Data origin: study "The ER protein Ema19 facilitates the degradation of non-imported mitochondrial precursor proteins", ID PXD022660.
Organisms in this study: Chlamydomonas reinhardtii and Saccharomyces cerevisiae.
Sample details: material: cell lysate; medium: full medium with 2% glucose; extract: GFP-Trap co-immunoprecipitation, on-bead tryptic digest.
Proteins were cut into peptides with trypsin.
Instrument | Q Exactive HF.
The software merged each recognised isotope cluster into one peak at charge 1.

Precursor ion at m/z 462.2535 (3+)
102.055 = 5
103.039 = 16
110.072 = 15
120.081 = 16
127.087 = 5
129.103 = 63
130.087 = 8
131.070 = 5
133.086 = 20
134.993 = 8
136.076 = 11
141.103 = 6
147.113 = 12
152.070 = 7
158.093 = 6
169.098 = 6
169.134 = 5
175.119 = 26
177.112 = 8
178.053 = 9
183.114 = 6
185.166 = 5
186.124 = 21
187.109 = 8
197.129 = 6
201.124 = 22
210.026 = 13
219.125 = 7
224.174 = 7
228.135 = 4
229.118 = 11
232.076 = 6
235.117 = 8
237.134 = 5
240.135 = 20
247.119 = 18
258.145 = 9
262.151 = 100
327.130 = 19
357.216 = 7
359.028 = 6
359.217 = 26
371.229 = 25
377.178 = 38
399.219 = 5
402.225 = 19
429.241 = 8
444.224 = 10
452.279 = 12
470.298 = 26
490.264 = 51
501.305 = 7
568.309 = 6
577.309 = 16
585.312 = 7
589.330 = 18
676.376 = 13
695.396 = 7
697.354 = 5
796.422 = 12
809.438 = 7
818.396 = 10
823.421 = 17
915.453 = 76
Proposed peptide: VEKIPGGDVLDSR
Conf.: secure, 99%
PTMs: none; Chemical formula: C59H101N17O21; Monoisotopic mass: 1383.7358 Da; Intensity explained: 49%; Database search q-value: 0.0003; Protein match: T-complex protein 1 subunit gamma (CCT3, P39077); Organism: Saccharomyces cerevisiae; Order taken from the database: V1-E2, G6-D8
Fragment ions:
102.055,E immonium
158.093,y1-NH3+
175.119,y1+
201.124,a2+
229.118,b2+
240.135,EK-H2O internal
258.145,EK internal
262.151,y2+
327.130,PGGD internal
357.216,b3+
371.229,EKI internal
377.178,y3+
470.298,b4+
490.264,y4+
589.330,y5+
796.422,b8+
818.396,y8+
915.453,y9+